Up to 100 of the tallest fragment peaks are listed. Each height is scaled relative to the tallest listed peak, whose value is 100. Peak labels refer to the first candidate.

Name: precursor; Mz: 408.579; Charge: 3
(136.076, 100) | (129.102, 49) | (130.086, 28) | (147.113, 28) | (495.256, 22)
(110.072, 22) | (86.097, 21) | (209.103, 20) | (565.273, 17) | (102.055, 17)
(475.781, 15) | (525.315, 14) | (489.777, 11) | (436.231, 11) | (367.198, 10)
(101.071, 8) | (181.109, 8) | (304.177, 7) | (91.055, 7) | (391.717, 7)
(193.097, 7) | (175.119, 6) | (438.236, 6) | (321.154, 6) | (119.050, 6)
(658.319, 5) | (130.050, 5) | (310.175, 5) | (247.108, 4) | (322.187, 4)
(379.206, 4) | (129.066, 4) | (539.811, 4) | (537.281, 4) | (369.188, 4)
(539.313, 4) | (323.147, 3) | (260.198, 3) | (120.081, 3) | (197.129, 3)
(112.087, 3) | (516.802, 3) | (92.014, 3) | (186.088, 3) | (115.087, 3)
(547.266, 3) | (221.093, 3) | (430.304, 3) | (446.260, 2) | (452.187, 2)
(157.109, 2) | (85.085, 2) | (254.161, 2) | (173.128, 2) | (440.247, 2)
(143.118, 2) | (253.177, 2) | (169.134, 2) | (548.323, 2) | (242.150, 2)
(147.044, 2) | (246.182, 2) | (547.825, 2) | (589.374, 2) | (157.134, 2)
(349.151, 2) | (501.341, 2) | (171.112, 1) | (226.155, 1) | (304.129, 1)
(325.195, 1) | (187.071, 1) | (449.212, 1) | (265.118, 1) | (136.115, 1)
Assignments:
m/z 86.097: immonium L/I
m/z 112.087: immonium R-NH3
m/z 129.102: y(1)-H2O
m/z 130.086: y(1)-NH3
m/z 147.113: y(1)
m/z 173.128: y(3)++
m/z 246.182: y(2)
m/z 254.161: b(2)
m/z 369.188: b(3)
m/z 391.717: b(7)++
m/z 440.247: b(8)++
m/z 489.777: b(9)++
m/z 539.313: b(10)++
m/z 539.811: b(10)++ 13C
Proposed sequence: RPDGSLRPVVK
Assignment confidence: very high, 99%
Could also be: none close
Molecular formula: C53H94N18O15
Theoretical neutral mass: 1222.7146 Da
Backbone bonds with an ion: 6 of 10
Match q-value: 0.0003
Precursor neutral mass: 1222.715 Da
Order not shown by the fragments: R1-P2, G4-R7
Probably co-isolated: HAIGGEYGAGYK/3 at m/z 408.20, with b(2) 209.103, y(2) 310.175, b(3) 322.187, y(3) 367.198, b(4) 379.206, b(5) 436.231, y(4) 438.236, y(5) 495.256, b(6) 565.273, y(6) 658.319

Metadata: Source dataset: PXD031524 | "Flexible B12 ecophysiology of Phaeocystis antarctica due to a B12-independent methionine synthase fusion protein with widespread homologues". The sample derives from Phaeocystis antarctica. Digestion enzyme: trypsin. Measured on Q Exactive.